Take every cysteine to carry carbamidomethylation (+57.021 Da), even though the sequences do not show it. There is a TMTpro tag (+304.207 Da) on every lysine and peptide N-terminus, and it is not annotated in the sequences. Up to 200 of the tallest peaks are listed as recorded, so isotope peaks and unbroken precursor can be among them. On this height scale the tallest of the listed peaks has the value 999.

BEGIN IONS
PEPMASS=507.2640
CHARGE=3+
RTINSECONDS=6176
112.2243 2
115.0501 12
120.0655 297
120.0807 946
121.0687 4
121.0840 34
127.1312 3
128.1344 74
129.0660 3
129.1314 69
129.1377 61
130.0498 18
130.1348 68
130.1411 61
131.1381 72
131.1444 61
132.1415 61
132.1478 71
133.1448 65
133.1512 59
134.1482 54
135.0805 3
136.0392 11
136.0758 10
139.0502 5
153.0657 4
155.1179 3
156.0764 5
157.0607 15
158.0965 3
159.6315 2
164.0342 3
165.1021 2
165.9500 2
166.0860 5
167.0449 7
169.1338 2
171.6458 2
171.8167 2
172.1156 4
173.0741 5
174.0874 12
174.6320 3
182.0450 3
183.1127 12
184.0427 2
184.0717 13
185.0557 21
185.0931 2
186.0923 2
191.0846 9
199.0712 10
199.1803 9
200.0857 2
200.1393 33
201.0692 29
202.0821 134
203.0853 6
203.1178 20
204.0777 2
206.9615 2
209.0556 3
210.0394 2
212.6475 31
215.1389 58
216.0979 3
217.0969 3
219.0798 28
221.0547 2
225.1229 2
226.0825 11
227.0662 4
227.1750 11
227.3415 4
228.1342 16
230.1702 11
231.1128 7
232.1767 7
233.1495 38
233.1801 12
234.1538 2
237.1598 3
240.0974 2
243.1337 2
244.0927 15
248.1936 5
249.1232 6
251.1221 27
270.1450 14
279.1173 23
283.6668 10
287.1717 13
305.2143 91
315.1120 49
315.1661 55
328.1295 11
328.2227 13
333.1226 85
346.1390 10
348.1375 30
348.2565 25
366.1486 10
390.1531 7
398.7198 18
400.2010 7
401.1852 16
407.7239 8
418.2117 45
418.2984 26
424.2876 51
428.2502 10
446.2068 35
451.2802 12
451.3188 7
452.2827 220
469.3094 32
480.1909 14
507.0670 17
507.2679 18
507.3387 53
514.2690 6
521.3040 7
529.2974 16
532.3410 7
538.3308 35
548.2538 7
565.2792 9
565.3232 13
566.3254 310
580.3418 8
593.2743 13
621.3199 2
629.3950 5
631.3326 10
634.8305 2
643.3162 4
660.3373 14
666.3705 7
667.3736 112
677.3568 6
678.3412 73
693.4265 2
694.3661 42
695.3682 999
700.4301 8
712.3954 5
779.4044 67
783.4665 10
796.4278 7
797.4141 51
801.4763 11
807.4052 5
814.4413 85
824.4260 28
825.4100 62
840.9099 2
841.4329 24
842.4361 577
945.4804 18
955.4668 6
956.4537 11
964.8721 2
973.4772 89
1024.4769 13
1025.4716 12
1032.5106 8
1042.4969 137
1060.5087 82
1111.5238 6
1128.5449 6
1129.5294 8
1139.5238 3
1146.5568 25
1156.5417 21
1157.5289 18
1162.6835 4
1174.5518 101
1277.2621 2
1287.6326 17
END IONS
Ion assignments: 120.0655 -> y1 | 233.1495 -> y2 | 825.4100 -> y7 | 452.2827 -> b1 | 566.3254 -> b2 | 695.3682 -> b3 | 842.4361 -> b4 | 973.4772 -> b5 | 1060.5087 -> b6 | 1174.5518 -> b7 | 1287.6326 -> b8 | 215.1389 -> y2-H2O | 328.2227 -> y3-H2O | 529.2974 -> y5-H2O | 660.3373 -> y6-H2O | 807.4052 -> y7-H2O | 677.3568 -> b3-H2O | 824.4260 -> b4-H2O | 955.4668 -> b5-H2O | 956.4537 -> b5-NH3 | 1042.4969 -> b6-H2O | 1156.5417 -> b7-H2O | 1157.5289 -> b7-NH3 | 424.2876 -> a1 | 538.3308 -> a2 | 667.3736 -> a3 | 814.4413 -> a4 | 945.4804 -> a5 | 1032.5106 -> a6 | 1146.5568 -> a7 | 507.2679 -> parent+++ | 174.0874 -> int(SN-CO) | 184.0717 -> int(SN-H2O) | 191.0846 -> int(MS-CO) | 199.1803 -> int(IL-CO) | 200.1393 -> int(NI-CO) | 201.0692 -> int(MS-H2O) | 202.0821 -> int(SN) | 216.0979 -> int(NE-CO) | 219.0798 -> int(MS) | 226.0825 -> int(NE-H2O) | 227.1750 -> int(IL) | 228.1342 -> int(NI) | 244.0927 -> int(NE) | 251.1221 -> int(FM-CO) | 279.1173 -> int(FM) | 315.1120 -> int(MSN-H2O) | 315.1661 -> int(SNI) | 333.1226 -> int(MSN) | 348.1375 -> int(FMS-H2O) | 366.1486 -> int(FMS) | 428.2502 -> int(SNIL) | 446.2068 -> int(MSNI) | 480.1909 -> int(FMSN) | 120.0807 -> immonium F | 305.2143 -> whole tag | 127.1312 -> reporter | 128.1344 -> reporter | 129.1314 -> reporter | 129.1377 -> reporter | 130.1348 -> reporter | 130.1411 -> reporter | 131.1381 -> reporter | 131.1444 -> reporter | 132.1415 -> reporter | 132.1478 -> reporter | 133.1448 -> reporter | 133.1512 -> reporter | 134.1482 -> reporter | 121.0687 -> y1 M+1 | 121.0840 -> immonium F M+1 | 203.0853 -> int(SN) M+1 | 234.1538 -> y2 M+1
Assignment: FNEFMSNILT (prob. 99%)
Monoisotopic mass: 1518.7713 Da; Mass error: -0.7 ppm; Source protein: Phosphatidylinositol 5-phosphate 4-kinase type-2 beta (Pip4k2b, O88377); Measured neutral mass: 1518.770 Da; Order not fixed by the main ion series: none

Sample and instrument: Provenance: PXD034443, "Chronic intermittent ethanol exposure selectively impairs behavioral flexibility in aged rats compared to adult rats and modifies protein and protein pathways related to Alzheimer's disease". The sample originates from Rattus norvegicus. Sample conditions: material: hippocampus; time: aged (70 weeks old at start); tmt mix: ethanol gavage and water gavage rats; fraction: 13. Enzyme: trypsin. These spectra were measured on Q Exactive HF.